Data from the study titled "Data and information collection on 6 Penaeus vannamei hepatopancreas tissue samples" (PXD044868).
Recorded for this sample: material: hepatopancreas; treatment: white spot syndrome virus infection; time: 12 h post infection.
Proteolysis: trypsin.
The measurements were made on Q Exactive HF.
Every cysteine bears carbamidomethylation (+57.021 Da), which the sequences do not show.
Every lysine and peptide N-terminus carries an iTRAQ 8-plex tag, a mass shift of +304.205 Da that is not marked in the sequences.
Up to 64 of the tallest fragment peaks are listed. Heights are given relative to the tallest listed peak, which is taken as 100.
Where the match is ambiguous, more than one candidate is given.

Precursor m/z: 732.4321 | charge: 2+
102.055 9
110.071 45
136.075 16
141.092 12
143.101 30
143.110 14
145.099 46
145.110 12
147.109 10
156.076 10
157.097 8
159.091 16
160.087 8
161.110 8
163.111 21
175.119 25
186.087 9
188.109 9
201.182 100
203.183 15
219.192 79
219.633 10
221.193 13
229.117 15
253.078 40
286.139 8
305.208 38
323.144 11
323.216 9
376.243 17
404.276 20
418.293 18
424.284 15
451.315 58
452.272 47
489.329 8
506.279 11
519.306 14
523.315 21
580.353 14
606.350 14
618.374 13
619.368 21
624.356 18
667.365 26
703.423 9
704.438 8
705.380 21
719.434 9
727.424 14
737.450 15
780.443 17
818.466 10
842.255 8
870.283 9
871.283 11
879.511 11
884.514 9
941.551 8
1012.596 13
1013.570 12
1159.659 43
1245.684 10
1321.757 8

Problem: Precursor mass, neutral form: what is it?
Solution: It is 1462.850 Da, since (m/z − 1.00728) × 2 gives that value.

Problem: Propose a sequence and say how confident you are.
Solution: FATLFEK (0.99)

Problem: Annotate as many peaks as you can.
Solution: 102.055 -> Imm-E | 305.208 -> tag ion | 424.284 -> a1 | 451.315 -> y1 | 452.272 -> b1 | 523.315 -> b2 | 580.353 -> y2 | 606.350 -> b3-H2O | 624.356 -> b3 | 719.434 -> b4-H2O | 727.424 -> y3 | 737.450 -> b4 | 884.514 -> b5 | 941.551 -> y5 | 1012.596 -> y6 | 1013.570 -> b6

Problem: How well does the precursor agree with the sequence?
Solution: The theoretical m/z is 732.4395, which gives an error of -10.2 ppm.

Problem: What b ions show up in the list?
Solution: b1, b2, b3, b4, b5 and b6.

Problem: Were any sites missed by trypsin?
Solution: None.